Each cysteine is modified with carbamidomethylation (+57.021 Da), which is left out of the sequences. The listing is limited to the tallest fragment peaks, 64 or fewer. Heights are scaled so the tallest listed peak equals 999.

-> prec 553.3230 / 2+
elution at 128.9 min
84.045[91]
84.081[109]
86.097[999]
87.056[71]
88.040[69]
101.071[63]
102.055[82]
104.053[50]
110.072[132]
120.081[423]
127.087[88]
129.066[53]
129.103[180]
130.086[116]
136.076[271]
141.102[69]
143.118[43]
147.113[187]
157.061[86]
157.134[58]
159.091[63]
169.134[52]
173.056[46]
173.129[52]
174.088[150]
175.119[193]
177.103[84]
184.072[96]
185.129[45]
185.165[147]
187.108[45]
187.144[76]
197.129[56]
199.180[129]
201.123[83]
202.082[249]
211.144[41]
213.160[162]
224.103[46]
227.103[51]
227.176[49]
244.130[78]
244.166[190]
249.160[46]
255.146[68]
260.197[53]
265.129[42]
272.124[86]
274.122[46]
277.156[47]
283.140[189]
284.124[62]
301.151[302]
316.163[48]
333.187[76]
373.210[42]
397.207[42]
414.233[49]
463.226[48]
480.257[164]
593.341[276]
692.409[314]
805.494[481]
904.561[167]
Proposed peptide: NSVLVLFGTR
Confidence: 99%
Formula: C50H84N14O14; Precursor mass error: +2.1 ppm; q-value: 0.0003; Taxon: Caenorhabditis elegans; Observed mass: 1104.631 Da; Stretches of unproven order: N1-S2, G8-T9
Interpreted peaks: 86.10 [imm(L/I)]; 87.06 [a1]; 120.08 [imm(F)]; 174.09 [a2]; 175.12 [y1]; 184.07 [b2-H2O]; 185.17 [internal VL-CO]; 187.11 [internal SV]; 202.08 [b2]; 213.16 [internal VL]; 283.14 [b3-H2O]; 284.12 [b3-NH3]; 301.15 [b3]; 316.16 [y3-NH3]; 333.19 [y3]; 397.21 [b4-NH3]; 414.23 [b4]; 463.23 [y4-NH3]; 480.26 [y4]; 593.34 [y5]; 692.41 [y6]; 805.49 [y7]; 904.56 [y8]

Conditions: The study's record names Caenorhabditis elegans and Homo sapiens. Digestion was done with trypsin. For these measurements the instrument was Q Exactive HF and fragmentation was done by HCD.